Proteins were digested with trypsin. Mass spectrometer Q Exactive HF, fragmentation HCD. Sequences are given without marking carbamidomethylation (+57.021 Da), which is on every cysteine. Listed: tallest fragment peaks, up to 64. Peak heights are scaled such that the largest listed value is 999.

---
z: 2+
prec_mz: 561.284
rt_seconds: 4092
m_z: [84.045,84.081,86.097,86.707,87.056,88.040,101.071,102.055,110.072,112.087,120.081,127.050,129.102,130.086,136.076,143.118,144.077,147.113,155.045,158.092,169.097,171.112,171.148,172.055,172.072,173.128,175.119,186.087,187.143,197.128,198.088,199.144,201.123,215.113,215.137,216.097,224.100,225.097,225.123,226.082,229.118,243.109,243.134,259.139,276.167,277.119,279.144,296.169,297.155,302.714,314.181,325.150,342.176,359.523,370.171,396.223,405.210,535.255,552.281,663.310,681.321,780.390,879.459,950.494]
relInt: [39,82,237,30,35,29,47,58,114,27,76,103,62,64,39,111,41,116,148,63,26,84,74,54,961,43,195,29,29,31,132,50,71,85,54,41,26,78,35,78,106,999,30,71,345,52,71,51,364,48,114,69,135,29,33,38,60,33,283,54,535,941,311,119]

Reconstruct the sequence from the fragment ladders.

The precursor ion (m/z 561.284, charge 2+) has a neutral mass of 1120.553 Da.

Stepping through the y ions from the C-terminus, beginning from water plus a proton (19.018):
y1 175.119: +156.101 = R
y2 276.167: +101.048 = T
y3 405.210: +129.043 = E
y4 552.281: +147.071 = F
y5 681.321: +129.040 = E
y6 780.390: +99.069 = V
y7 879.459: +99.069 = V
y8 950.494: +71.035 = A
The gap from the last y ion to the whole peptide (MH+) is 171.07, which corresponds to a gap that fits G + N (order open)

b ions read from the N-terminal end; the starting point is a proton (1.007):
b2 172.072: +171.065 = a gap that fits G + N (order open)
b3 243.109: +71.037 = A
b4 342.176: +99.067 = V

That gives [171.065 Da]AVVEFETR; these steps do not settle the rest.

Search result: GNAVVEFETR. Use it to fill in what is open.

- GN: calculated 171.064, observed 171.065
Total: 1120.551 Da calculated, 1120.553 Da from the precursor.

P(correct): 0.99
Annotation: 243.109 [b3] | 172.072 [b2] | 780.390 [y6] | 681.321 [y5] | 276.167 [y2] | 879.459 [y7] | 552.281 [y4] | 175.119 [y1] | 155.045 [b2-NH3] | 342.176 [b4] | 950.494 [y8] | 314.181 [a4] | 143.118 [internal-AV-CO] | 229.118 [internal-VE] | 215.113 [a3] | 171.112 [internal-AV] | 226.082 [b3-NH3] | 225.097 [b3-H2O] | 120.081 [F immonium] | 171.148 [internal-VV-CO] | 201.123 [internal-VE-CO] | 259.139 [y2-NH3] | 325.150 [b4-NH3] | 158.092 [y1-NH3] | 405.210 [y3] | 102.055 [E immonium] | 663.310 [y5-H2O] | 277.119 [internal-EF] | 199.144 [internal-VV] | 144.077 [a2] | 84.045 [E-H2O immonium] | 87.056 [N immonium] | 535.255 [y4-NH3] | 186.087 [internal-NA] | 112.087 [R-NH3 immonium]